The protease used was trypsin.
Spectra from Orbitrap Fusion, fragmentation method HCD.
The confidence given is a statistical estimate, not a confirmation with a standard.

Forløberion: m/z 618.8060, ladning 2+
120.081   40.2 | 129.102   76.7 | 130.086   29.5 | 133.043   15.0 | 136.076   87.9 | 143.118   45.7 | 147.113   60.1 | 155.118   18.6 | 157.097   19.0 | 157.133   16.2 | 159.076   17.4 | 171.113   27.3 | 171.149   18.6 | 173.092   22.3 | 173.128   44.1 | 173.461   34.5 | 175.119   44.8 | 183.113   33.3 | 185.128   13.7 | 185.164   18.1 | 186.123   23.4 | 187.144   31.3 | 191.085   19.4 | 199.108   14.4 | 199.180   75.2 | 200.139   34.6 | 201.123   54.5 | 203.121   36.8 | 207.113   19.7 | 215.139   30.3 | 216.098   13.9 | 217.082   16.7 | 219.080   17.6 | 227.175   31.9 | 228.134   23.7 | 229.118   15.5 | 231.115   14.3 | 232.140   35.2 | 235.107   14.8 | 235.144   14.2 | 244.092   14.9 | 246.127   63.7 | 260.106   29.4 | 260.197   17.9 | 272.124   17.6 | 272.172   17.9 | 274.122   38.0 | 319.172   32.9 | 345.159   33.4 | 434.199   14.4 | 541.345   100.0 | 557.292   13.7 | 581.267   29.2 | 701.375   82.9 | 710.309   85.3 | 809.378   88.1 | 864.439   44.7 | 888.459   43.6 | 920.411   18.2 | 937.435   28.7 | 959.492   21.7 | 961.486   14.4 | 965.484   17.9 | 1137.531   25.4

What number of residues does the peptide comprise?
It has 11 residues.

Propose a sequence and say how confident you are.
VGDTYC(+57.02)PIVGR
Match confidence: very high

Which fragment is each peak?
{"129.102": "a2", "133.043": "imm C(cam)", "136.076": "imm Y", "157.097": "b2", "175.119": "y1", "232.140": "y2", "272.124": "b3", "541.345": "y5", "701.375": "y6", "864.439": "y7", "965.484": "y8", "1137.531": "y10"}

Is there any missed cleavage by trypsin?
Missed cleavages: none.

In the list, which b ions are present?
b2 and b3.

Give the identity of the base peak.
m/z 541.345 is identified as y5, representing the last 5 residues (PIVGR), charge 1+.